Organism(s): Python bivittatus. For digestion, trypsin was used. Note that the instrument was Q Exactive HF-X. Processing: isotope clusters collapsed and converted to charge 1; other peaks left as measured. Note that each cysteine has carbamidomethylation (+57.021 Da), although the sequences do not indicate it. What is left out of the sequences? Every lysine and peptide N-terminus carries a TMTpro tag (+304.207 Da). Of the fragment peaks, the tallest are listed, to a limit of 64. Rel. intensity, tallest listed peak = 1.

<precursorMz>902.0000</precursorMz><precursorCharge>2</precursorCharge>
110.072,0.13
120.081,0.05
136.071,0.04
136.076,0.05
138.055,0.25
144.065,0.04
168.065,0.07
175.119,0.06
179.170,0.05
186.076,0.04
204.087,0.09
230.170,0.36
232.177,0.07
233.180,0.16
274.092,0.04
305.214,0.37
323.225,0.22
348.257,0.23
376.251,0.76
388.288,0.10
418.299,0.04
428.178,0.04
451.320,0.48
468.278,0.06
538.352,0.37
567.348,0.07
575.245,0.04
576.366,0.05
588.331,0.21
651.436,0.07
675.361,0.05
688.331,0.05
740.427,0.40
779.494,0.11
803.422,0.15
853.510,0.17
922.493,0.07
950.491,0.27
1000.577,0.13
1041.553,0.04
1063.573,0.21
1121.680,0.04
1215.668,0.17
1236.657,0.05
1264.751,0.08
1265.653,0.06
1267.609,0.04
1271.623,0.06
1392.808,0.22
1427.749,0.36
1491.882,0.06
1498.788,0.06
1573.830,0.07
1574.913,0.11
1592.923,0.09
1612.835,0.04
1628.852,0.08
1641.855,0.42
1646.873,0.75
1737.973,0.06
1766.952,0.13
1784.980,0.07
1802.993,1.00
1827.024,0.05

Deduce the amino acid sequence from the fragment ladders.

At charge 2+, a precursor m/z of 902.0000 gives a neutral mass of 1801.985 Da.

y series read C-terminus first; origin at water plus a proton (19.018):
y1 451.320: +432.302 = K(+304.21)
y2 538.352: +87.032 = S
y 740.427: +202.075 = a gap that may be A + M, or D + S (this step gives no order)
y 853.510: +113.083 = L/I
y 1000.577: +147.067 = F
y 1215.668: +215.091 = a gap that may be N + T, or Q + S (this step gives no order)
y 1427.749: +212.081 = a gap that may be D + P (this step gives no order)
From the last y ion to the whole peptide (MH+): 375.24 = A with the terminal +304.21

b ladder (N-terminus first), start = proton (1.007):
b1 376.251: +375.244 = A with the terminal +304.21
b3 588.331: +212.080 = a gap that may be D + P (this step gives no order)
b4 675.361: +87.030 = S
b5 803.422: +128.061 = Q
b6 950.491: +147.069 = F
b7 1063.573: +113.082 = L/I
b 1265.653: +202.080 = a gap that may be A + M, or T + T (this step gives no order)
The gap from the last b ion to the whole peptide (MH+, less water) is 519.33, which corresponds to a gap that may be K(+304.21) + S (this step gives no order)

These steps get as far as A[212.080]SQFL[202.080]SK, leaving the gaps open. L is written for L/I.

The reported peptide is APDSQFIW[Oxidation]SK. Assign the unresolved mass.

- PD: calculated 212.080, observed 212.080
- W[Oxidation]: calculated 202.074, observed 202.080
The whole peptide comes to 1801.986 Da, against 1801.985 measured.

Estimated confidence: highly likely
Fragment annotation:
mz,ion
1802.993,precursor
376.251,b1
451.320,y1
740.427,y3
538.352,y2
305.214,whole tag
1427.749,y9
950.491,b6
348.257,a1
588.331,b3
1063.573,b7
1215.668,y7
853.510,y4
803.422,b5
1000.577,y5
922.493,a6
1265.653,b8
120.081,F immonium
688.331,int PDSQFI
675.361,b4
575.245,int PDSQF
428.178,int PDSQ